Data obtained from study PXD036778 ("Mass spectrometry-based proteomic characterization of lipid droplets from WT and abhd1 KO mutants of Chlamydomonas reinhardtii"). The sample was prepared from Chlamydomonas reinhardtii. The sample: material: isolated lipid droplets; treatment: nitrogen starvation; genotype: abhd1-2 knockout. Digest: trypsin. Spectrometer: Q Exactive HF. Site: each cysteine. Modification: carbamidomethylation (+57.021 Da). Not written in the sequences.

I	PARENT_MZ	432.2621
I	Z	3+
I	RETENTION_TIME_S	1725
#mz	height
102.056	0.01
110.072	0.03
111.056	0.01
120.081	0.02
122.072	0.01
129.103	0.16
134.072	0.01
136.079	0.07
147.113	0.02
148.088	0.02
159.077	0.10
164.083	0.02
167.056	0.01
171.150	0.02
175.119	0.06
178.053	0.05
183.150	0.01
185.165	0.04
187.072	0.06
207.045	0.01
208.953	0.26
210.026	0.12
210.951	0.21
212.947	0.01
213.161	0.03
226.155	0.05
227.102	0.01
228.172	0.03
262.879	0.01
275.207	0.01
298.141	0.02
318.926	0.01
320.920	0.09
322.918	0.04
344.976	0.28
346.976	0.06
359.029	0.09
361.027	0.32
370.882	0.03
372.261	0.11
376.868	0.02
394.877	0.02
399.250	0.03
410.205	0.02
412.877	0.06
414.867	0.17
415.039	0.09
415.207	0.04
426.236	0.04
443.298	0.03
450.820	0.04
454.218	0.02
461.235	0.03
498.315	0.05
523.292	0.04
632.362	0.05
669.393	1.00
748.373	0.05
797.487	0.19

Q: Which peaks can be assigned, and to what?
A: 102.056 is imm E, 129.103 is y1-H2O, 147.113 is y1, 159.077 is a2, 187.072 is b2, 275.207 is y2, 298.141 is int(PEA), 372.261 is y3, 399.250 is y7++, 426.236 is int(KPEA), 443.298 is y4, 498.315 is y9++, 523.292 is int(PEAPK), 669.393 is y6, 797.487 is y7

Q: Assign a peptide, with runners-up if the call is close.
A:
1. DALVVKPEAPKK, 0.99

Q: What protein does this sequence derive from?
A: Adenylosuccinate synthetase, chloroplastic (PURA, A8IW34), residues 452 to 463.